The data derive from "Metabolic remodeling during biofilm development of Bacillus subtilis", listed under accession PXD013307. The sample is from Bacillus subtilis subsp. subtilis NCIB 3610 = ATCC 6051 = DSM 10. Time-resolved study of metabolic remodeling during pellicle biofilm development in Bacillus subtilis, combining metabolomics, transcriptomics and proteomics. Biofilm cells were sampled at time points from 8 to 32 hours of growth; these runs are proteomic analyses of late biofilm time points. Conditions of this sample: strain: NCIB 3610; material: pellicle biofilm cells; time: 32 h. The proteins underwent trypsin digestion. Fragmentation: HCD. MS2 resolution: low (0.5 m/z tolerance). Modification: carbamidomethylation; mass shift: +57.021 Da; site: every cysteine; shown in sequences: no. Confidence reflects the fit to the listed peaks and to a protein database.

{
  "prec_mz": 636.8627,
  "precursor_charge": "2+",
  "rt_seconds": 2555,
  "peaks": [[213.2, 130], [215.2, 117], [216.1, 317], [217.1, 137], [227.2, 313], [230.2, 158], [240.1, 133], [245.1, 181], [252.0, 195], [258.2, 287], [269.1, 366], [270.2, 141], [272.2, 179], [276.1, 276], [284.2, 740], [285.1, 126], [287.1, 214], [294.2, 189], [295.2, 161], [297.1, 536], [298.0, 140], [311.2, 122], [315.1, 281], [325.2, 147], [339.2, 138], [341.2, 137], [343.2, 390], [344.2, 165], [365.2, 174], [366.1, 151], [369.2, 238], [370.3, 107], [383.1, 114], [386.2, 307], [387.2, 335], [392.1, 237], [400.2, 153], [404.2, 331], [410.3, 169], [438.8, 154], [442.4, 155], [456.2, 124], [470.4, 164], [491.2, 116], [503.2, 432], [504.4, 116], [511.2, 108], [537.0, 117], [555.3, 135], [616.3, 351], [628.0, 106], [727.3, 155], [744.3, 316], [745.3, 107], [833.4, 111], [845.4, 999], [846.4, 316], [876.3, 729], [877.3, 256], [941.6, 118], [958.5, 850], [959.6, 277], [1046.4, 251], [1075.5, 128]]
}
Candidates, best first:
* GASVLTQLVQEK (0.99)
Modified residues: none
Chemical formula: C55H97N15O19
Precursor mass error: +1.8 ppm
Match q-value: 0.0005
Protein: Foldase protein PrsA (prsA, P24327)
Specificity: one end was not made by the enzyme
Stretches of unproven order: G1-S3, E11-K12
Interpreted peaks: 845.4 y7, 958.5 y8, 297.1 b4-H2O, 503.2 y4, 616.3 y5, 387.2 y3-NH3, 404.2 y3, 216.1 b3, 846.4 y7 M+1, 744.3 y6, 386.2 y3-H2O, 258.2 y2-H2O, 315.1 b4, 959.6 y8 M+1, 276.1 y2, 287.1 a4, 400.2 a5, 504.4 y4 M+1, 511.2 b6-H2O, 745.3 y6 M+1, 628.0 precursor-H2O++